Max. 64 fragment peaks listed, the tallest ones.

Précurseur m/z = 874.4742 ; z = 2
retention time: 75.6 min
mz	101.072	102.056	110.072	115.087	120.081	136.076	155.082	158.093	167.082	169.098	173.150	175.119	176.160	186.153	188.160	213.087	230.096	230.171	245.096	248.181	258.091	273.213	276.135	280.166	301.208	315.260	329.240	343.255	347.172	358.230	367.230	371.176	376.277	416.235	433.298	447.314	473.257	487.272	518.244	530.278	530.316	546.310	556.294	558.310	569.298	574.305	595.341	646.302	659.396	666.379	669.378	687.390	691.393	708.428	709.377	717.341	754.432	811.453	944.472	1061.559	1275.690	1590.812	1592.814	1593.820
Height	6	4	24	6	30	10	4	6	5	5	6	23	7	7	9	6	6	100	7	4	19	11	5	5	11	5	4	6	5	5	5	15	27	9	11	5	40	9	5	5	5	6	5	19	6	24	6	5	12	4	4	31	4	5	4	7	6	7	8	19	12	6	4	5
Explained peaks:
- y1+ +R, 175.12
- y6+, 691.39
- y9+ +PC[Carbamidomethyl]I, 1061.56
- y11+ +TI, 1275.69
- b1+ +[TMT6plex]-A, 301.21
- b2+ +G, 358.23
- b3+ +D, 473.26
- b4+ +T, 574.31
- b5+ +I, 687.39
- b7+ +PC[Carbamidomethyl], 944.47
- y1-NH3+, 158.09
- b4-H2O+, 556.29
- b5-H2O+, 669.38
- a1+, 273.21
- a4+, 546.31
- a5+, 659.40
- int FQA, 347.17
- int IPC[Carbamidomethyl], 371.18
- int PC[Carbamidomethyl]IF, 518.24
- int PC[Carbamidomethyl]IFQ, 646.30
- int PC[Carbamidomethyl]IFQA, 717.34
- imm Q, 101.07
- imm F, 120.08
- intact tag, 230.17
Likeliest peptide: [TMT6plex]-AGDTIPC[Carbamidomethyl]IFQAVAR (confidence 99%)
Modifications: a TMT 6/10/11-plex tag on the N-terminus and carbamidomethylation on C7 | Calculated mass: 1746.9290 Da | Explained intensity: 56% | Cleavages seen: 8 of 13 | Protein: Long-chain fatty acid transport protein 1 (Slc27a1, Q60714) | Position in protein: 74-87 | Neutral mass: 1746.934 Da | Order taken from the database: P6-C7, F9-A13

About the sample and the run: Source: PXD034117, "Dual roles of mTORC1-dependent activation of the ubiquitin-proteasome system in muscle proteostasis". The analysed material came from Mus musculus. Digestion protease: trypsin. For these measurements the instrument was Q Exactive HF.